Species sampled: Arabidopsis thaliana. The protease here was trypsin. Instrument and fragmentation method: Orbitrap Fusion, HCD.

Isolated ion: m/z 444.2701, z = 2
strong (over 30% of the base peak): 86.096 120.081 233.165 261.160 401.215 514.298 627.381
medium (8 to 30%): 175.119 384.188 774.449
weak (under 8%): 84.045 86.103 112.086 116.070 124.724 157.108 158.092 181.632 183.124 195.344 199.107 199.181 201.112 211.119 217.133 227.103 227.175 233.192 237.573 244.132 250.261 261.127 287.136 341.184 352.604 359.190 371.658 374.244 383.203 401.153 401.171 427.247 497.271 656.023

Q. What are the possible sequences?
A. LFLIPER
Posterior probability: 99%

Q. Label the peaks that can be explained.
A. 84.045 = immonium E-H2O; 86.096 = immonium L/I; 112.086 = immonium R-NH3; 120.081 = immonium F; 157.108 = y1-H2O+; 158.092 = y1-NH3+; 175.119 = y1+; 199.107 = internal PE-CO; 199.181 = internal LI-CO; 227.103 = internal PE; 227.175 = internal LI; 233.165 = a2+; 261.160 = b2+; 287.136 = y2-NH3+; 374.244 = b3+; 383.203 = y3-H2O+; 384.188 = y3-NH3+; 401.215 = y3+; 497.271 = y4-NH3+; 514.298 = y4+; 627.381 = y5+; 774.449 = y6+

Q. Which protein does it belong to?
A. Eukaryotic translation initiation factor 3 subunit K (TIF3K1, Q9SZA3), residues 88 to 94 (other genes whose proteins hold it: 2).

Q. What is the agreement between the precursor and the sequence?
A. We calculate m/z 444.2711, so the error is -2.2 ppm.